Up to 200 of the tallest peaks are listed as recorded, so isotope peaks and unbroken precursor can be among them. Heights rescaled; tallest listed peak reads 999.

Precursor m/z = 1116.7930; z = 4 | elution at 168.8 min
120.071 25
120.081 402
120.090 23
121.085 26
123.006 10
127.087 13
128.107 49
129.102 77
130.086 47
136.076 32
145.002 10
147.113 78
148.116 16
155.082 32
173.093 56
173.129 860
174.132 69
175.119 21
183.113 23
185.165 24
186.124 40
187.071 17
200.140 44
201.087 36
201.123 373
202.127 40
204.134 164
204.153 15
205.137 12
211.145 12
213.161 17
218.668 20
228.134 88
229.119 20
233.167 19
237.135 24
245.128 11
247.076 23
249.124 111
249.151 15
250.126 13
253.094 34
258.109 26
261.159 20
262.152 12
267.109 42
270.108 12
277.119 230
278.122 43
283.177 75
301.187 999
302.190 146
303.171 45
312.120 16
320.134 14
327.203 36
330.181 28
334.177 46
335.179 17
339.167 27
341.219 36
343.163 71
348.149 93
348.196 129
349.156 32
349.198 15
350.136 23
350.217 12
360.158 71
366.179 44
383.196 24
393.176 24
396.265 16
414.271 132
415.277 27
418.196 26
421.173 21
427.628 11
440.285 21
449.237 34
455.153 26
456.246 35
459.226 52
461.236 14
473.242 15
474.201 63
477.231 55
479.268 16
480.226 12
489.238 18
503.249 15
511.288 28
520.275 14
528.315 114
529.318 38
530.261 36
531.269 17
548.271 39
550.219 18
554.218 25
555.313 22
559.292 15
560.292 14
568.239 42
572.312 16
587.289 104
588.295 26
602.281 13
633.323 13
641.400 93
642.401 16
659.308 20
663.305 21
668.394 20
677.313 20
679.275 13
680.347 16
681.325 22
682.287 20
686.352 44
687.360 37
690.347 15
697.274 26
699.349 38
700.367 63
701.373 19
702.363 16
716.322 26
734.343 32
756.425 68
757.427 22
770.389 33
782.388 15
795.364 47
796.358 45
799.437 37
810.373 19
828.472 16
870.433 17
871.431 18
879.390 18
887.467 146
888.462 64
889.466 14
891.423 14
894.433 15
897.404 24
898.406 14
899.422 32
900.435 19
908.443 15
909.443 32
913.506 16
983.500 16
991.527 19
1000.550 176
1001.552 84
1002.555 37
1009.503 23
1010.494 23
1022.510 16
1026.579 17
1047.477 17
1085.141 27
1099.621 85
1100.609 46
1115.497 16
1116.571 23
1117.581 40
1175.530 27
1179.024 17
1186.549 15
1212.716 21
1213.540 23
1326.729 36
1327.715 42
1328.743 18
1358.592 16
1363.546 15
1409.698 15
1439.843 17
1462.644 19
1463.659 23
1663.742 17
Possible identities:
1. SIFEAEGYIVHEATDGNEMHNILSDHDINLVIMDINLPGK	99%
Theoretical neutral mass: 4463.1414 Da; Cleavages seen: 18 of 39; Taxon: Proteus mirabilis
Matched peaks: [(301.19, "y3"), (173.13, "a2"), (120.08, "immonium F"), (201.12, "b2"), (277.12, "internal-FE"), (1000.55, "y9"), (204.13, "y2"), (302.19, "y3+i"), (887.47, "y8"), (414.27, "y4"), (348.20, "b3"), (528.32, "y5"), (249.12, "internal-FE-CO"), (641.40, "y6"), (228.13, "internal-NI"), (1099.62, "y10"), (1001.55, "y9+i"), (147.11, "y1"), (129.10, "y1-H2O"), (283.18, "y3-H2O"), (360.16, "internal-IMD"), (343.16, "internal-DIN"), (174.13, "a2+i"), (756.43, "y7"), (888.46, "y8+i"), (474.20, "internal-MDIN"), (173.09, "internal-AT"), (477.23, "b4"), (459.23, "b4-H2O"), (130.09, "y1-NH3"), (334.18, "internal-GYI"), (366.18, "internal-VHE"), (200.14, "internal-NI-CO"), (278.12, "internal-FE+i"), (267.11, "internal-HE"), (186.12, "y2-H2O"), (202.13, "b2+i"), (548.27, "b5"), (529.32, "y5+i"), (1002.56, "y9+2i"), (327.20, "internal-NLV"), (341.22, "internal-NIL"), (201.09, "internal-EA"), (530.26, "b5-H2O"), (456.25, "internal-DINL"), (449.24, "a4"), (253.09, "internal-DH"), (734.34, "b7"), (155.08, "internal-PG"), (136.08, "immonium Y"), (330.18, "b3-H2O"), (511.29, "y5-NH3"), (415.28, "y4+i"), (716.32, "b7-H2O"), (455.15, "internal-SDHD"), (121.09, "immonium F+i"), (258.11, "internal-AEG"), (185.17, "internal-IV-CO"), (897.40, "b8"), (237.14, "internal-VH"), (183.11, "b2-H2O"), (247.08, "internal-MD"), (350.14, "internal-EGY"), (757.43, "y7+i"), (421.17, "internal-AEGY"), (440.29, "internal-INLV"), (659.31, "b6-H2O"), (261.16, "internal-IF"), (229.12, "internal-DI"), (677.31, "b6"), (233.17, "internal-IF-CO"), (879.39, "b8-H2O"), (871.43, "y8-NH3+i"), (213.16, "internal-IV"), (1439.84, "y13"), (335.18, "internal-GYI+i"), (187.07, "internal-EG"), (531.27, "b5-H2O+i"), (870.43, "y8-NH3"), (148.12, "y1+i"), (642.40, "y6+i"), (473.24, "internal-IMDI"), (349.20, "b3+i"), (520.28, "a5"), (461.24, "internal-IFEA"), (889.47, "y8+2i"), (898.41, "b8+i"), (250.13, "internal-FE-CO+i"), (127.09, "internal-PG-CO"), (211.15, "internal-LP"), (350.22, "internal-IVH"), (205.14, "y2+i")]

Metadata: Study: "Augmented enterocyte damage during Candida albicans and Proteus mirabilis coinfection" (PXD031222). The study's record names Candida albicans and Proteus mirabilis HI4320. Digestion was done with trypsin. Instrument: Q Exactive HF.